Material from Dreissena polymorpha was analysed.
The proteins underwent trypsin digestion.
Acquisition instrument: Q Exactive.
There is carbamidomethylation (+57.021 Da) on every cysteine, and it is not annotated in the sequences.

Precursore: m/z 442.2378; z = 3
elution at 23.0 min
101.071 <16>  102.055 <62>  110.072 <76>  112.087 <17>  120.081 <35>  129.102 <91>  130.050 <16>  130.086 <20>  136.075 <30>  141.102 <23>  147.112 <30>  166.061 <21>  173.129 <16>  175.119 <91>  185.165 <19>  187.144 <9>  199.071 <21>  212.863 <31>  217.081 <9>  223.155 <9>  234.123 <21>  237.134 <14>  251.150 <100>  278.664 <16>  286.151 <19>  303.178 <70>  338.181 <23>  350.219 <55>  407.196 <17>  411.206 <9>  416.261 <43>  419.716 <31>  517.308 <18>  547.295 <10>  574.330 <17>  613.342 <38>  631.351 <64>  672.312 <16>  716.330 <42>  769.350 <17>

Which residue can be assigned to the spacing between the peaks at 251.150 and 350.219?
Observed 99.069, residue mass 99.068, matched to valine (V).

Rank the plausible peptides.
LHVQSEGGTIQR (confidence 0.99)

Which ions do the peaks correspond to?
immonium Q at 101.071; immonium E at 102.055; immonium H at 110.072; immonium R-NH3 at 112.087; y1 at 175.119; internal SE-H2O at 199.071; internal SE at 217.081; a2 at 223.155; internal HV at 237.134; b2 at 251.150; y5-H2O++ at 278.664; y2-NH3 at 286.151; y2 at 303.178; b3 at 350.219; y3 at 416.261; y4 at 517.308; b5-H2O at 547.295; y5 at 574.330; y6-H2O at 613.342; y6 at 631.351

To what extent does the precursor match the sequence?
Theoretical m/z 442.2371; mass error +1.6 ppm.

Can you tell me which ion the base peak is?
m/z 251.150 represents b2, namely the first 2 residues (LH), charge 1+.

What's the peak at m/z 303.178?
Ion y2 is the peak at m/z 303.178: the last 2 residues (QR), charge 1+.

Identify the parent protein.
phosphatidylinositol-3,4,5-trisphosphate 5-phosphatase (DPMN_132878, A0A9D4J9A1), residues 18 to 29; the same sequence is also encoded elsewhere (other genes: 1).